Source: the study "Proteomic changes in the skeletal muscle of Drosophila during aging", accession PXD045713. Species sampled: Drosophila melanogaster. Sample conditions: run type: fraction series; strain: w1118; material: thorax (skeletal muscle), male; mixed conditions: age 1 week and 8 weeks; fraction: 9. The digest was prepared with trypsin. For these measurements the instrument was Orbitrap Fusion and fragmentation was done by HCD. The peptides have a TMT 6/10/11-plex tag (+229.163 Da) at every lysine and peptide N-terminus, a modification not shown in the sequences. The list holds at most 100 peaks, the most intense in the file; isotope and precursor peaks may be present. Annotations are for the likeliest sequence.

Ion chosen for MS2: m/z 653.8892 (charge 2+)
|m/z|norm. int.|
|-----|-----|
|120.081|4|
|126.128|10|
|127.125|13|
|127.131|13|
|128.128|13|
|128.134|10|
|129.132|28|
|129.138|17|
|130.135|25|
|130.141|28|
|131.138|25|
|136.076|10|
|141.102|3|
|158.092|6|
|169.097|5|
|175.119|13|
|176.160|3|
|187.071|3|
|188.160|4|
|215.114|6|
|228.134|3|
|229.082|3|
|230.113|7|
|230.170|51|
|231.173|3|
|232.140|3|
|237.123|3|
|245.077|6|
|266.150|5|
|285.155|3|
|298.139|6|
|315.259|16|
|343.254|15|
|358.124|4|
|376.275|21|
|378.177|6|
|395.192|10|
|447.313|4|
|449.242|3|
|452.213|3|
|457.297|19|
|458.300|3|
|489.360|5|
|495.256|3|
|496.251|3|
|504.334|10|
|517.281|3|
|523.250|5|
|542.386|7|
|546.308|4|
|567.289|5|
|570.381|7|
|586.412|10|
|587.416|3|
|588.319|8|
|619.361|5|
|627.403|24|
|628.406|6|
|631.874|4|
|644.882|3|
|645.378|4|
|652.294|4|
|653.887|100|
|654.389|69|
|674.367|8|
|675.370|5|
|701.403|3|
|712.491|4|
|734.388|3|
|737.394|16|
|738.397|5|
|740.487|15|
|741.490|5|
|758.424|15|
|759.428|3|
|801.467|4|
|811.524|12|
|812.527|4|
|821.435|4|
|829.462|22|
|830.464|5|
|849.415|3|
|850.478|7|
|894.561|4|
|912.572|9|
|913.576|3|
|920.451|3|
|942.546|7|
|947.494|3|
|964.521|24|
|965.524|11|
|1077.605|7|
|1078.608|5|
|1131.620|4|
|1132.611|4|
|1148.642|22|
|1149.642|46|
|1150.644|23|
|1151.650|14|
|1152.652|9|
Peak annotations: 175.119 is y1, 232.140 is y2, 496.251 is y4, 567.289 is y5, 737.394 is y7, 850.478 is y8, 964.521 is y9, 343.254 is b1, 457.297 is b2, 570.381 is b3, 627.403 is b4, 740.487 is b5, 811.524 is b6, 912.572 is b7, 158.092 is y1-NH3, 215.114 is y2-NH3, 378.177 is y3-NH3, 947.494 is y9-NH3, 894.561 is b7-H2O, 315.259 is a1, 542.386 is a3, 712.491 is a5, 644.882 is parent-H2O^2, 645.378 is parent-NH3^2, 653.887 is parent^2, 285.155 is internal-NIG, 449.242 is internal-IATY, 136.076 is imm. Y, 230.170 is whole tag, 126.128 is reporter, 127.125 is reporter, 127.131 is reporter, 128.128 is reporter, 128.134 is reporter, 129.132 is reporter, 129.138 is reporter, 130.135 is reporter, 130.141 is reporter, 131.138 is reporter, 231.173 is whole tag isotope, 458.300 is b2 isotope, 628.406 is b4 isotope, 654.389 is parent^2 isotope, 738.397 is y7 isotope, 741.490 is b5 isotope, 812.527 is b6 isotope, 913.576 is b7 isotope, 965.524 is y9 isotope
Ranking:
* INIGIATYGR [near certain]
PTMs: only the fixed ones
Mass error: +2.3 ppm
Explained intensity: 64%
Backbone bonds with an ion: 9 of 9
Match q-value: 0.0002
Organism: Drosophila melanogaster
Order not fixed by the main ion series: none